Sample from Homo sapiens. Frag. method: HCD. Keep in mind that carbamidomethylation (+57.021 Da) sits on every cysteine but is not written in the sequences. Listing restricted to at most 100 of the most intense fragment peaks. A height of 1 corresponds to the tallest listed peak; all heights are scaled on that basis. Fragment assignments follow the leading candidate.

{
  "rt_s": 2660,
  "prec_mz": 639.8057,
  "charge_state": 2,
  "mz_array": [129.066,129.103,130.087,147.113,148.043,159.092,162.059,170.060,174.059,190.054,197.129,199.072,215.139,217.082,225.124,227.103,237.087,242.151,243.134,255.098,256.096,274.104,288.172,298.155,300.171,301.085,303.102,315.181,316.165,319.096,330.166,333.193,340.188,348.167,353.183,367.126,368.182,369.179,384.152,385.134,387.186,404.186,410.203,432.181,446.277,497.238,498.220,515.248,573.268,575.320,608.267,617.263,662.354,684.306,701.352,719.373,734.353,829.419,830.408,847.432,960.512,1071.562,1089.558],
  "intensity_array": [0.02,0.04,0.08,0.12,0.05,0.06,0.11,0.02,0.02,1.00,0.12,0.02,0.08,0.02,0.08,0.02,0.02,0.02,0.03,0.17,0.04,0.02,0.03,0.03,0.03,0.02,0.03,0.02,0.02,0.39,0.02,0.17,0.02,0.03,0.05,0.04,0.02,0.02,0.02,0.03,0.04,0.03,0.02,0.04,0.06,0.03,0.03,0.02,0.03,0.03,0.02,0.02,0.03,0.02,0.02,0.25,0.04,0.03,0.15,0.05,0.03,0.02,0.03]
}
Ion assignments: 147.113 y1; 333.193 y2; 446.277 y3; 575.320 y4; 662.354 y5; 719.373 y6; 847.432 y7; 960.512 y8; 1089.558 y9; 190.054 b1; 319.096 b2; 432.181 b3; 617.263 b5; 129.103 y1-H2O; 130.087 y1-NH3; 315.181 y2-H2O; 316.165 y2-NH3; 829.419 y7-H2O; 830.408 y7-NH3; 255.098 b2-CH4SO; 301.085 b2-H2O; 368.182 b3-CH4SO; 162.059 a1; 404.186 a3; 199.072 internal SE-H2O; 215.139 internal EL-CO; 217.082 internal SE; 225.124 internal EL-H2O; 242.151 internal LQ; 243.134 internal EL; 256.096 internal GSE-H2O; 274.104 internal GSE; 300.171 internal LW; 330.166 internal SEL; 387.186 internal GSEL; 159.092 immonium W
Putative IDs:
1. (ac)-M(ox)ELQGSELWK | high, 99%
PTMs: acetylation on the N-terminus and oxidation on M1 | Precursor error: +0.5 ppm | Backbone bonds with an ion: 9 of 9 | Precursor neutral mass: 1277.597 Da | Residues whose order the peaks leave open: none